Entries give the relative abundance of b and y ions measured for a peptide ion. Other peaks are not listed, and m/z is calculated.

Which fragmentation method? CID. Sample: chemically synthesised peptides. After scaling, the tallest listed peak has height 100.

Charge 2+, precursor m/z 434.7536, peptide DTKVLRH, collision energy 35
156.077 12 y1
217.082 2 b2
262.669 1 y4++
279.168 1 b5++
312.178 5 y2
326.716 28 y5++
345.177 3 b3
357.219 8 b6++
377.240 100 y6++
425.262 50 y3
444.245 6 b4
524.330 37 y4
557.329 2 b5
652.425 5 y5
713.430 16 b6
753.473 1 y6

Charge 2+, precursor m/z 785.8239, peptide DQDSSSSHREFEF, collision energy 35
244.093 2 b2
295.129 1 y2
359.120 4 b3
442.197 1 y3
446.152 2 b4
476.220 1 y7++
500.708 2 b9++
519.736 1 y8++
533.184 1 b5
563.252 3 y9++
565.229 6 b10++
571.240 5 y4
606.768 23 y10++
620.216 1 b6
638.763 30 b11++
664.281 13 y11++
703.284 100 b12++
707.248 1 b7
727.341 16 y5
728.310 39 y12++
844.307 7 b8
864.400 11 y6
951.432 10 y7
1000.408 8 b9
1038.464 11 y8
1125.496 8 y9
1129.450 6 b10
1212.528 8 y10
1276.519 4 b11
1327.555 6 y11
1405.562 1 b12

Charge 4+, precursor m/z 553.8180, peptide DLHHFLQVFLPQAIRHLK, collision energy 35
185.124 1 y4+++
199.132 1 y3++
229.118 2 b2
246.498 1 y6+++
252.122 1 b4++
255.134 1 b6+++
260.197 2 y2
277.182 1 y4++
289.184 1 y7+++
321.535 1 y8+++
325.656 3 b5++
330.843 1 b8+++
359.229 2 y9+++
366.177 2 b3
369.243 1 y6++
382.198 15 b6++
397.256 1 y3
408.252 2 y10+++
433.272 3 y7++
441.275 5 y11+++
446.227 51 b7++
449.912 1 b11+++
481.798 65 y8++
483.961 3 y12+++
492.598 2 b12+++
495.761 46 b8++
503.236 5 b4
516.277 2 b13+++
521.656 4 y13+++
538.340 14 y9++
553.357 1 y4
569.296 12 b9++
570.679 3 y14+++
606.005 1 b15+++
611.875 55 y10++
616.365 6 y15+++
625.838 9 b10++
650.305 14 b5
651.692 7 b16+++
661.409 100 y11++
666.441 5 y5
674.364 1 b11++
689.386 6 b17+++
725.438 53 y12++
737.478 3 y6
738.393 3 b12++
763.389 14 b6
773.912 2 b13++
781.980 3 y13++
830.454 1 b14++
855.514 3 y14++
865.537 1 y7
891.447 8 b7
908.504 1 b15++
924.044 1 y15++
962.589 3 y8
977.034 2 b16++
990.516 3 b8
992.573 1 y16++
1033.576 1 b17++
1075.673 1 y9
1137.584 1 b9
1222.742 1 y10
1250.668 1 b10

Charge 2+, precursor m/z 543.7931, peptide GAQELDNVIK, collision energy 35
257.124 10 b3
260.197 21 y2
351.213 2 y6++
359.265 7 y3
386.167 19 b4
473.308 16 y4
479.764 100 y8++
499.251 41 b5
515.282 6 y9++
588.335 71 y5
614.278 11 b6
701.419 47 y6
728.321 5 b7
827.389 20 b8
830.462 67 y7
940.473 58 b9
958.520 3 y8

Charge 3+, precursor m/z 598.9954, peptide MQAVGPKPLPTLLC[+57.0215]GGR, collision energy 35
175.119 4 y1
225.100 3 y4++
232.140 4 y2
260.106 20 b2
281.642 8 y5++
289.162 6 y3
331.143 18 b3
338.184 4 y6++
388.708 1 y7++
405.221 2 b8++
430.212 25 b4
437.234 31 y8++
449.193 31 y4
461.763 6 b9++
487.233 41 b5
510.289 13 b10++
542.303 33 y10++
560.813 26 b11++
562.277 37 y5
606.350 1 y11++
617.355 14 b12++
654.876 37 y12++
673.897 100 b13++
675.361 22 y6
683.387 66 y13++
712.381 5 b7
732.921 20 y14++
753.912 12 b14++
768.440 76 y15++
776.408 11 y7
782.423 6 b15++
809.434 5 b8
810.934 6 b16++
832.469 10 y16++
873.461 10 y8
922.518 23 b9
986.545 1 y9
1019.571 1 b10
1083.598 2 y10
1120.618 1 b11
1233.702 2 b12

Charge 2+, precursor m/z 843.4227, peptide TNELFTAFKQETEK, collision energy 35
276.155 3 y2
345.140 23 b3
377.203 13 y3
455.237 3 y7++
458.225 14 b4
490.756 1 y8++
506.246 9 y4
541.280 5 y9++
590.803 1 b10++
605.293 10 b5
614.814 7 y10++
634.304 25 y5
655.325 1 b11++
671.356 40 y11++
706.341 6 b6
735.877 35 y12++
762.399 42 y6
770.370 3 b13++
777.378 8 b7
792.899 13 y13++
909.468 64 y7
924.446 7 b8
980.505 55 y8
1052.541 2 b9
1081.552 100 y9
1180.600 7 b10
1228.621 79 y10
1309.642 15 b11
1341.705 16 y11
1410.690 6 b12
1470.747 5 y12
1539.733 7 b13
1584.790 1 y13

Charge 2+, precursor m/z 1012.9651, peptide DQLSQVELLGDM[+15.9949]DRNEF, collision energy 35
357.177 4 b3
409.172 3 y3
444.209 3 b4
500.195 1 y8++
565.273 6 y4
572.267 3 b5
613.280 1 y10++
671.336 14 b6
680.300 7 y5
727.335 1 y12++
791.364 2 y13++
800.378 13 b7
808.883 6 b14++
827.335 13 y6
834.880 8 y14++
865.904 9 b15++
891.422 10 y15++
913.463 32 b8
930.426 54 b16++
942.362 21 y7
955.452 5 y16++
999.384 100 y8
1026.547 30 b9
1083.568 10 b10
1112.468 41 y9
1198.595 4 b11
1225.552 31 y10
1345.630 4 b12
1354.594 36 y11
1453.663 16 y12
1460.657 4 b13
1581.721 5 y13
1616.758 6 b14
1668.753 9 y14
1730.801 2 b15
1781.837 1 y15